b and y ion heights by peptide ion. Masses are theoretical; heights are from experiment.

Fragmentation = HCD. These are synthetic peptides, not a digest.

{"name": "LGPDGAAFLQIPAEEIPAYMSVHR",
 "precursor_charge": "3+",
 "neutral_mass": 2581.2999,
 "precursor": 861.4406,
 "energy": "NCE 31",
 "peak_mz": [171.113, 175.119, 268.166, 312.178, 383.193, 396.695, 432.213, 480.740, 498.278, 511.251, 537.282, 582.288, 629.319, 729.357, 750.369, 792.382, 806.911, 842.441, 863.419, 960.472, 970.499, 1073.556, 1083.583, 1202.599, 1331.641, 1380.716, 1402.678, 1499.731, 1509.758],
 "height": [4, 7, 2, 3, 2, 1, 1, 19, 5, 3, 3, 5, 7, 9, 4, 11, 2, 5, 10, 100, 14, 7, 21, 5, 3, 2, 3, 16, 4],
 "assignment": ["b2", "y1", "b3", "y2", "b4", "y6²⁺", "y7²⁺", "y8²⁺", "y4", "b6", "y9²⁺", "b7", "y5", "b8", "y13²⁺", "y6", "y14²⁺", "b9", "y7", "y8", "b10", "y9", "b11", "y10", "y11", "b14", "y12", "y13", "b15"]}

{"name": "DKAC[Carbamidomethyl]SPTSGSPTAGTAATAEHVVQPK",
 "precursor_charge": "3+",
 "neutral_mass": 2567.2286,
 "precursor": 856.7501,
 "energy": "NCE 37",
 "peak_mz": [147.113, 244.129, 244.166, 315.166, 354.214, 372.224, 380.668, 418.735, 452.695, 454.253, 471.293, 475.197, 496.211, 504.777, 540.296, 544.737, 562.229, 570.361, 575.814, 595.261, 626.338, 630.780, 654.849, 659.282, 690.367, 707.420, 709.814, 745.333, 760.329, 789.418, 831.375, 847.361, 904.383, 907.500, 991.415, 999.945, 1004.011, 1008.547, 1049.479, 1079.584, 1088.468, 1150.621, 1189.515, 1251.669, 1260.552, 1308.691, 1317.574, 1379.728, 1480.775, 1577.828, 1861.823],
 "height": [14, 23, 100, 20, 34, 14, 2, 3, 2, 5, 26, 27, 6, 10, 6, 2, 25, 20, 4, 7, 2, 3, 2, 6, 6, 31, 3, 3, 12, 8, 3, 8, 13, 25, 41, 4, 3, 33, 3, 28, 2, 15, 6, 8, 4, 18, 4, 7, 3, 8, 2],
 "assignment": ["y1", "b2", "y2", "b3", "y6²⁺", "y3", "b7²⁺", "y7²⁺", "b9²⁺", "y8²⁺", "y4", "b4", "b10²⁺", "y9²⁺", "y10²⁺", "b11²⁺", "b5", "y5", "y11²⁺", "b12²⁺", "y12²⁺", "b13²⁺", "y13²⁺", "b6", "y14²⁺", "y6", "b15²⁺", "b16²⁺", "b7", "y16²⁺", "b18²⁺", "b8", "b9", "y8", "b10", "b21²⁺", "y21²⁺", "y9", "b22²⁺", "y10", "b11", "y11", "b12", "y12", "b13", "y13", "b14", "y14", "y15", "y16", "b20"]}

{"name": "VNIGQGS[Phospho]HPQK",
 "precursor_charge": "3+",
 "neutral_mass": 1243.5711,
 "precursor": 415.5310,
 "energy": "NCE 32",
 "peak_mz": [147.113, 214.119, 275.171, 327.203, 372.224, 459.695, 509.283, 733.303, 918.383],
 "height": [50, 70, 9, 5, 100, 9, 13, 7, 19],
 "assignment": ["y1", "b2", "y2", "b3", "y3", "y8²⁺", "y4", "y6", "y8"]}